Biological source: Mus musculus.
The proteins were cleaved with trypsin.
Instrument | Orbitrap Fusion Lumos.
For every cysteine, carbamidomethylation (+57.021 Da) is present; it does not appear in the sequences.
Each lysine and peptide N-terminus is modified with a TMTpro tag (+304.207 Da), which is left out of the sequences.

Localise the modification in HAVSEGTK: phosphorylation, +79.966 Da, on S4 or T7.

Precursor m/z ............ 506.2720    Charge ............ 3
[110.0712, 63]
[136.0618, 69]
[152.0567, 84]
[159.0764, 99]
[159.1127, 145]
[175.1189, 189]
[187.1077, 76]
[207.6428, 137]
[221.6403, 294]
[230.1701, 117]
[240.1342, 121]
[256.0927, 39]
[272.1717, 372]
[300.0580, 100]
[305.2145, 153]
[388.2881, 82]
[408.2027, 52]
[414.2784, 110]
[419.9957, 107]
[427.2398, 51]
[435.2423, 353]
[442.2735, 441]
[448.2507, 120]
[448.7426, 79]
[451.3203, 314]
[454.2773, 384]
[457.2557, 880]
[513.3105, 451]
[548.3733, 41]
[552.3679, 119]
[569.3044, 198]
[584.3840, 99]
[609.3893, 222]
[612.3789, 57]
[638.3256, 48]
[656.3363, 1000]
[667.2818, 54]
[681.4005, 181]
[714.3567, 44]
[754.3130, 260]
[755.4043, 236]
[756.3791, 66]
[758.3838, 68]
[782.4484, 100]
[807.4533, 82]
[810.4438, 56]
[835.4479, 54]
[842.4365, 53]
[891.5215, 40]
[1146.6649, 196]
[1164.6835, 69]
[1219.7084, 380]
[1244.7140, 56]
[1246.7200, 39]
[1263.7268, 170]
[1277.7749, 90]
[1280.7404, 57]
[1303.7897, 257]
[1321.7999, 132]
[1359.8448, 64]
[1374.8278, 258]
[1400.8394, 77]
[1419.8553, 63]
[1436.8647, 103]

The observation of y2 at 552.3679 and y3 at 609.3893 is consistent with S4 and inconsistent with T7. The modified residue is S4: HAVS(ph)EGTK.

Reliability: near certain
Fragment assignments: 513.3105: b2; 442.2735: b1; 451.3203: y1; 221.6403: b1(2+); 609.3893: y3; 681.4005: b4-H3PO4; 305.2145: intact tag; 552.3679: y2; 414.2784: a1; 584.3840: a3; 807.4533: y5-H3PO4; 110.0712: H immonium; 612.3789: b3; 810.4438: b5-H3PO4